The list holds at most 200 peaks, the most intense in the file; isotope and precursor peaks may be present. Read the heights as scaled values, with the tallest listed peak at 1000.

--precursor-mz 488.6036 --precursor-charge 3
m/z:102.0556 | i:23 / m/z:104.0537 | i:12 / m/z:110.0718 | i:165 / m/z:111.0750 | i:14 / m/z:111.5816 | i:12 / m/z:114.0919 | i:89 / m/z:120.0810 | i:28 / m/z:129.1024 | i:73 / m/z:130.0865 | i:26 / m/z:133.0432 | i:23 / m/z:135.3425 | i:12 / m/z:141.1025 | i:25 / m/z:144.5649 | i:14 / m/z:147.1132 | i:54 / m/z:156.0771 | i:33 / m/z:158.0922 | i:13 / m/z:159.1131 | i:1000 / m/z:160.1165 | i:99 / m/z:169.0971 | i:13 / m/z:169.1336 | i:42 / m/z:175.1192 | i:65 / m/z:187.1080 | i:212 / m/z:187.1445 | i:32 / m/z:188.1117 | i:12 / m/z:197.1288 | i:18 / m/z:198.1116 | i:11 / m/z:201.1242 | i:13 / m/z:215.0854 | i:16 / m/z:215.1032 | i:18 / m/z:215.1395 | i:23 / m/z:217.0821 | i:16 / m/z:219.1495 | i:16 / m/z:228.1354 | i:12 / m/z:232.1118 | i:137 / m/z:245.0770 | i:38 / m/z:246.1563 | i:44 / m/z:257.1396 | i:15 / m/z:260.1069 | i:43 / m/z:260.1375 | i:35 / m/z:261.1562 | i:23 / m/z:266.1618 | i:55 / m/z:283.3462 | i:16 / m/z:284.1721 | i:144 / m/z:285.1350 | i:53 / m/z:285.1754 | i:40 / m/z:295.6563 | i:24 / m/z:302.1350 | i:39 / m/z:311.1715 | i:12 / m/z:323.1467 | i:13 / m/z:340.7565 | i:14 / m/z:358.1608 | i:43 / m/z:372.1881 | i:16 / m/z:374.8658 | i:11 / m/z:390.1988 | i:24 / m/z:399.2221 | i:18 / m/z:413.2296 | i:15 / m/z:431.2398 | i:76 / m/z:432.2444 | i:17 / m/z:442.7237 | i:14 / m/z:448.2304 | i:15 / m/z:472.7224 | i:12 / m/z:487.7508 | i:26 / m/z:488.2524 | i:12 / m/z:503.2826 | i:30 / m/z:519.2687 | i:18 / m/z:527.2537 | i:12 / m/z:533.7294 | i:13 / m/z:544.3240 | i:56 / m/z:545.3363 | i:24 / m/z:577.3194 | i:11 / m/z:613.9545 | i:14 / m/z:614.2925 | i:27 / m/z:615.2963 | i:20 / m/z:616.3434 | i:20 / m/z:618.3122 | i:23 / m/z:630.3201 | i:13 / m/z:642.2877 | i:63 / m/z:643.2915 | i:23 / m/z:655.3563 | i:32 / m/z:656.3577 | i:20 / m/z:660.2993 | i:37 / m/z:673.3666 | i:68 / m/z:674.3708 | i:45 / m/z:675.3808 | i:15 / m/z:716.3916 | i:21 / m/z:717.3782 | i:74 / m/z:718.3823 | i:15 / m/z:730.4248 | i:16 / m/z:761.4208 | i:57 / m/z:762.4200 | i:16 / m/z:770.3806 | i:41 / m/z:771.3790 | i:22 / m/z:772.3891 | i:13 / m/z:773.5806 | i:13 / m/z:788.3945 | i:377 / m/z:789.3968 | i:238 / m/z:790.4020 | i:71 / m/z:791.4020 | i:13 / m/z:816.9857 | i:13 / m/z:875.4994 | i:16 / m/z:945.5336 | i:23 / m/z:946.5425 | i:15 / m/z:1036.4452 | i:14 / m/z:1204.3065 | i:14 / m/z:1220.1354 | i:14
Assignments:
m/z 110.0718: imm. H
m/z 175.1192: y1+
m/z 761.4208: y6+
m/z 169.1336: a2+
m/z 260.1375: b5++
m/z 545.3363: y4+
m/z 295.6563: b6++
m/z 945.5336: y8+
m/z 102.0556: imm. E
m/z 519.2687: b5+
m/z 197.1288: b2+
m/z 762.4200: y6+ isotope
m/z 448.2304: b4+
m/z 946.5425: y8+ isotope
m/z 111.0750: imm. H isotope
m/z 158.0922: y1-NH3+
m/z 311.1715: b3+
m/z 577.3194: y10++
Candidates, best first:
* PVNHAALSEELKR - 80%
Neutral mass: 1462.789 Da

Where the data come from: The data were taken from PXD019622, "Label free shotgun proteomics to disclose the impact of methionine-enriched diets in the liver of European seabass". The material is from Dicentrarchus labrax. Conditions of this sample: material: liver; time: 85 days of feeding. Protease used: trypsin. Recorded on Q Exactive.